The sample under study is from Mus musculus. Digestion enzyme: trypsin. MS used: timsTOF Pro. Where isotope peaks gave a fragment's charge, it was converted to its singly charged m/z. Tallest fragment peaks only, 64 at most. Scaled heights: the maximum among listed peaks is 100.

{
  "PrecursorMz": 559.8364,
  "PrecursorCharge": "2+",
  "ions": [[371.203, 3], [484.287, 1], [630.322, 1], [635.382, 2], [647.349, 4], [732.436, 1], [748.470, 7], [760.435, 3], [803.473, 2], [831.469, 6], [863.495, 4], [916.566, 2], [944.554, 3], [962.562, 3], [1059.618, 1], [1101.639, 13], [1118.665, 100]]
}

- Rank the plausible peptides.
  RVDLYLALR
Confidence: 99%

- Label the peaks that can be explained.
  371.203: b3 | 484.287: b4 | 630.322: b5-NH3 | 635.382: y5 | 647.349: b5 | 732.436: a6 | 748.470: y6 | 760.435: b6 | 803.473: a7 | 831.469: b7 | 863.495: y7 | 944.554: b8 | 962.562: y8 | 1118.665: precursor

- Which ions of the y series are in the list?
  y5, y6, y7 and y8.